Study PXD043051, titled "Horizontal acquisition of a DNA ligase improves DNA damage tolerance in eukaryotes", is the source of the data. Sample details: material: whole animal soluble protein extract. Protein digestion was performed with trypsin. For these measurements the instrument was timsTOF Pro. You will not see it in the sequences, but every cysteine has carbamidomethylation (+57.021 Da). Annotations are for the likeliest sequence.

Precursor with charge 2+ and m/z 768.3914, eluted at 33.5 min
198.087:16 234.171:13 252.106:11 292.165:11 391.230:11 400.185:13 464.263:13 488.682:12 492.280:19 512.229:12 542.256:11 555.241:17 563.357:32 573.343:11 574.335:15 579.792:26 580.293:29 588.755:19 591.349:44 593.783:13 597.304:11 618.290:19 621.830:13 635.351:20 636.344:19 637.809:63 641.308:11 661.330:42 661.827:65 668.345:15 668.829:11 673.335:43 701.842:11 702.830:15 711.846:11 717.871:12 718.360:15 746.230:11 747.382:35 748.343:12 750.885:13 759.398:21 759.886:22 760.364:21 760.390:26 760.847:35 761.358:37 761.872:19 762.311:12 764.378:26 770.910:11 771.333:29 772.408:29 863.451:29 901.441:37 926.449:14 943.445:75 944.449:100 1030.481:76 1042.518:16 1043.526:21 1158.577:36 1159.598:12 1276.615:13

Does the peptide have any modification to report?
None.

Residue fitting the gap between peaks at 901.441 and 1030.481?
The separation is 129.040, consistent with glutamate (E) at residue mass 129.043.

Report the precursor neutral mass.
From (m/z − 1.00728) × 2 we get 1534.768 Da.

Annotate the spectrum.
579.79 y9++, 580.29 y9++ isotope, 635.35 b5, 661.33 y10++, 661.83 y10++ isotope, 673.34 y5, 717.87 y11++, 759.40 prec-H2O++, 759.89 prec-NH3++, 760.39 prec-NH3++ isotope, 764.38 b6, 772.41 y6, 863.45 b7, 901.44 y7, 1030.48 y8, 1158.58 y9

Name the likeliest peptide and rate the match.
TLYKEEVYTAYR
Posterior probability: 0.99

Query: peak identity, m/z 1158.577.
Ion y9 is the peak at m/z 1158.577: the last 9 residues (KEEVYTAYR), charge 1+.

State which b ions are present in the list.
b5, b6 and b7.